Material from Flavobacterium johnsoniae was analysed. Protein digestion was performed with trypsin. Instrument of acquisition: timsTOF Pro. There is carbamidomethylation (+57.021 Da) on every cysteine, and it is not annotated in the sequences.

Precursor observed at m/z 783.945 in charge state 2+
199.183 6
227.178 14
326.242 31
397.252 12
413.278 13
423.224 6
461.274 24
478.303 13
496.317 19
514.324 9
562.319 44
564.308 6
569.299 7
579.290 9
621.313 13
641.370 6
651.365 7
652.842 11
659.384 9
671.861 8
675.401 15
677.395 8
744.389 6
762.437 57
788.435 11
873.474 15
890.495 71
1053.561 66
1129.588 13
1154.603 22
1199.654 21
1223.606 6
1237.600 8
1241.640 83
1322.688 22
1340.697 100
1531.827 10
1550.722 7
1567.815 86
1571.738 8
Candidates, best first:
* IIVSTYQSITGTGVK (99%)
Mods: none; Monoisotopic mass: 1565.8665 Da; Intensity explained: 73%; Bonds covered: 9 of 14; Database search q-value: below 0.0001; Neutral mass: 1565.875 Da
Annotation: 461.274 y5; 562.319 y6; 675.401 y7; 762.437 y8; 890.495 y9; 1053.561 y10; 1154.603 y11; 1241.640 y12; 621.313 y12²⁺; 1340.697 y13; 227.178 b2; 326.242 b3; 413.278 b4; 514.324 b5; 677.395 b6; 873.474 y9-NH3; 569.299 y11-NH3²⁺; 1223.606 y12-H2O; 1322.688 y13-H2O; 496.317 b5-H2O; 659.384 b6-H2O; 199.183 a2